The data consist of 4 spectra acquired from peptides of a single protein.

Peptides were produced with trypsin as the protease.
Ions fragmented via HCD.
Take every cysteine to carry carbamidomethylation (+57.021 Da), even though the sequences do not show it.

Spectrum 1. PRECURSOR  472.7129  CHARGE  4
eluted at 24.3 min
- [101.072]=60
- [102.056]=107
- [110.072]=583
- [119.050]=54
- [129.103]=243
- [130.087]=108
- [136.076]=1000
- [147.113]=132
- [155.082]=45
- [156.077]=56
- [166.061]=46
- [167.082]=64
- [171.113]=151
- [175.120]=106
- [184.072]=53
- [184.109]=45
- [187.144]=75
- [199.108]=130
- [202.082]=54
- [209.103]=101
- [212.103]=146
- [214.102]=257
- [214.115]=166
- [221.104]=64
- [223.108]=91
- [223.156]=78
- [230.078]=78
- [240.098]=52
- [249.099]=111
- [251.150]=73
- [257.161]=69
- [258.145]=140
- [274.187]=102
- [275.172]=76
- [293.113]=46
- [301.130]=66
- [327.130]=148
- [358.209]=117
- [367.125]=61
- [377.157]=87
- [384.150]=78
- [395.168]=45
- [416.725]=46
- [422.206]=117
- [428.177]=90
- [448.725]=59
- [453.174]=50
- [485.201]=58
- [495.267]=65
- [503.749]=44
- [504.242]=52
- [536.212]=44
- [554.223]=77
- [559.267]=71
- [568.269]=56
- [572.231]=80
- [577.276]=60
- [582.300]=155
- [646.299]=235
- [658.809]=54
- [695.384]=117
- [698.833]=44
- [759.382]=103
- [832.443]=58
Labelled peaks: 101.072 is imm(Q), 102.056 is imm(E), 110.072 is imm(H), 129.103 is y1-H2O, 130.087 is y1-NH3, 136.076 is imm(Y), 147.113 is y1, 171.113 is a2, 184.109 is internal PN-CO, 199.108 is b2, 202.082 is internal ND-CO, 212.103 is internal PN, 223.156 is internal HI-CO, 230.078 is internal ND, 251.150 is internal HI, 257.161 is y2-H2O, 258.145 is y2-NH3, 275.172 is y2, 293.113 is internal YE, 327.130 is internal PND, 358.209 is y3-CH4SO, 377.157 is internal EQH-H2O, 384.150 is internal PNDG, 395.168 is internal EQH, 416.725 is y7-CH4SO++, 422.206 is y3, 428.177 is b4, 448.725 is y7++, 485.201 is b5, 495.267 is y4-CH4SO, 503.749 is y8-H2O++, 504.242 is y8-NH3++, 554.223 is b6-H2O, 559.267 is y4, 568.269 is y9-H2O++, 572.231 is b6, 577.276 is y9++, 582.300 is y5-CH4SO, 646.299 is y5, 658.809 is y10++, 695.384 is y6-CH4SO, 759.382 is y6, 832.443 is y7-CH4SO
Proposed peptide: TPNDGSYEQHISHM(ox)QK (prob. 99%)

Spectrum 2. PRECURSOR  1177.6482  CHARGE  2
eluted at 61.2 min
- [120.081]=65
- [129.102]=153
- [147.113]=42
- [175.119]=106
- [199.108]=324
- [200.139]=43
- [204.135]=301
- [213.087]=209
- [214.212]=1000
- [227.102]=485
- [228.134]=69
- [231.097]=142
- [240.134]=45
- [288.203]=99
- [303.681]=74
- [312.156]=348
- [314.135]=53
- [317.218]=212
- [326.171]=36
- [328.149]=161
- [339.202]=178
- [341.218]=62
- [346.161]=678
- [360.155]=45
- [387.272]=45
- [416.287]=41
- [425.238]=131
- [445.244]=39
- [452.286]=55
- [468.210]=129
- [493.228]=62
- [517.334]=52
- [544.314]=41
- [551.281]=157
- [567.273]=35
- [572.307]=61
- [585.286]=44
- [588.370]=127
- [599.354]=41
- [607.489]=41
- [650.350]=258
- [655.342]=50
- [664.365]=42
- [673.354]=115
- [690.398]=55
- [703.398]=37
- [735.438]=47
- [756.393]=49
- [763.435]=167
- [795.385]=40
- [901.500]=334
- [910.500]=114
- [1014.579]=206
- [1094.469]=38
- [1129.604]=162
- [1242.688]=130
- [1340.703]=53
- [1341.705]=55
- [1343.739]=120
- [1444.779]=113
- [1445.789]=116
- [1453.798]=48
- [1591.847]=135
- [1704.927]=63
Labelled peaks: 120.081 is imm(F), 129.102 is y1-H2O, 147.113 is y1, 204.135 is y2, 240.134 is b2, 312.156 is internal VPD, 314.135 is internal PTD, 317.218 is y3, 326.171 is internal DLP, 339.202 is b3, 416.287 is y4, 425.238 is internal PDVL, 517.334 is y5, 551.281 is b5, 572.307 is internal PDVLF, 585.286 is internal PTDATV, 588.370 is y6, 650.350 is b6, 673.354 is internal PDVLFT, 703.398 is y7, 735.438 is a7, 763.435 is b7, 901.500 is y9, 910.500 is b8, 1014.579 is y10, 1129.604 is y11, 1242.688 is y12, 1340.703 is b12, 1341.705 is b12 13C, 1343.739 is y13, 1444.779 is y14, 1445.789 is y14 13C, 1453.798 is b13, 1591.847 is y15, 1704.927 is y16
Proposed peptide: (pyro)-QKVPDVLFTTIDLPTDATVIGK (prob. 99%)

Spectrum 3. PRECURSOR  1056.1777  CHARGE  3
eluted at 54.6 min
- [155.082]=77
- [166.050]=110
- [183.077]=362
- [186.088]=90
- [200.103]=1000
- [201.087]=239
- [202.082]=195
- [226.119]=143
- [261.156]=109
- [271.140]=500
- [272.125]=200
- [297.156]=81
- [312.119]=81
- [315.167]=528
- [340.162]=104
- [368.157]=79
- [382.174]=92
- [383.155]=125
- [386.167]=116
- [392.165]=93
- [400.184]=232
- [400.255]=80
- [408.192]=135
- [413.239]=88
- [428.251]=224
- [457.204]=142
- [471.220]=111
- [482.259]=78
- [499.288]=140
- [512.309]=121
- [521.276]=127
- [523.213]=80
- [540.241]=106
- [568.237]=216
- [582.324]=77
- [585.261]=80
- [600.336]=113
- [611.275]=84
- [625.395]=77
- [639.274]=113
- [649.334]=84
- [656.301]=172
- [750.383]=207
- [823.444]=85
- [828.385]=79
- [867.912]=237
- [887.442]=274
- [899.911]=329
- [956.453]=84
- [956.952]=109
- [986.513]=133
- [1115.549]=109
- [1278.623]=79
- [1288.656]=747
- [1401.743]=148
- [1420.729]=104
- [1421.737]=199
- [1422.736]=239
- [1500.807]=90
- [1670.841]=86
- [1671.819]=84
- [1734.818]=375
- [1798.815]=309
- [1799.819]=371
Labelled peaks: 183.077 is b2-NH3, 186.088 is internal AN, 200.103 is b2, 201.087 is internal AE, 202.082 is internal SN, 261.156 is y2, 271.140 is b3, 272.125 is internal AEA, 297.156 is internal ISN-H2O, 315.167 is internal ISN, 382.174 is b4-H2O, 383.155 is b4-NH3, 386.167 is internal AEAN, 392.165 is internal PFM(ox), 400.184 is b4, 408.192 is y3, 428.251 is internal ISNL, 471.220 is b5, 521.276 is y4, 568.237 is b6-NH3, 585.261 is b6, 639.274 is b7-NH3, 649.334 is y5, 656.301 is b7, 750.383 is y6, 823.444 is y7-CH4SO, 828.385 is b9, 867.912 is y14-CH4SO++, 887.442 is y7, 899.911 is y14++, 956.453 is y15++, 956.952 is y15++ 13C, 986.513 is y8, 1115.549 is y9, 1278.623 is y10, 1734.818 is y14-CH4SO, 1798.815 is y14, 1799.819 is y14 13C
Proposed peptide: AQAEANATAISNLLPFM(ox)EYEVHTQLM(ox)NK (prob. 99%)

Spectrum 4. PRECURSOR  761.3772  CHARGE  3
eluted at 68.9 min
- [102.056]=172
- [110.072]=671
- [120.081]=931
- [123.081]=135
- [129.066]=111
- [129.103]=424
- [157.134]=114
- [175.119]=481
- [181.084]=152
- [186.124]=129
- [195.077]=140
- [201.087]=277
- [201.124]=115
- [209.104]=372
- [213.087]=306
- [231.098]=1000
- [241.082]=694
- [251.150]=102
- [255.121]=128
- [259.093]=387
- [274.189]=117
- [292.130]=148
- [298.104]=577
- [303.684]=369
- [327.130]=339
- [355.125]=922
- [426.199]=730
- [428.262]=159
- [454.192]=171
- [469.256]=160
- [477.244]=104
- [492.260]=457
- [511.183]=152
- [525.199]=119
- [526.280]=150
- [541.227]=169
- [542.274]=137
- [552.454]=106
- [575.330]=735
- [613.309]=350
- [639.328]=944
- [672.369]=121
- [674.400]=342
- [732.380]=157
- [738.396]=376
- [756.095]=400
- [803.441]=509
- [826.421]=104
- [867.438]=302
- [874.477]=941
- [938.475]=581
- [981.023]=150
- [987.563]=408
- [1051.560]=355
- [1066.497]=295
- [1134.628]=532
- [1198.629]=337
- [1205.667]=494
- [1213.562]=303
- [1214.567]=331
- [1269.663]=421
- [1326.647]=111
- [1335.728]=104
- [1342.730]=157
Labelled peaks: 102.056 is a1, 110.072 is imm(H), 120.081 is imm(F), 175.119 is y1, 201.087 is internal AE, 209.104 is internal HA, 231.098 is a2, 241.082 is b2-H2O, 251.150 is internal LH, 259.093 is b2, 274.189 is y2, 292.130 is internal SGF, 298.104 is b3-H2O, 355.125 is b4-H2O, 428.262 is y4-CH4SO, 454.192 is b5-H2O, 469.256 is internal FLHA, 492.260 is y4, 526.280 is y9++, 541.227 is b6-H2O, 575.330 is y5-CH4SO, 639.328 is y5, 674.400 is y6-CH4SO, 738.396 is y6, 803.441 is y7-CH4SO, 867.438 is y7, 874.477 is y8-CH4SO, 938.475 is y8, 987.563 is y9-CH4SO, 1051.560 is y9, 1066.497 is b11-H2O, 1134.628 is y10-CH4SO, 1198.629 is y10, 1205.667 is y11-CH4SO, 1213.562 is b12-H2O, 1214.567 is b12-H2O 13C, 1269.663 is y11, 1326.647 is b13-H2O, 1342.730 is y12-CH4SO
Proposed peptide: EEGGVSGFLHAFIAEVFAM(ox)VR (prob. 99%)

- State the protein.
  C2 domain-containing protein 5 (C2CD5, Q86YS7, Homo sapiens).

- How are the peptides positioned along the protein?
  QKVPDVLFTTIDLPTDATVIGK (489-510), AQAEANATAISNLLPFMEYEVHTQLMNK (525-552), TPNDGSYEQHISHMQK (601-616), EEGGVSGFLHAFIAEVFAMVR (908-928).

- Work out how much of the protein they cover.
  Sequence coverage: 87/1000 residues, 9%.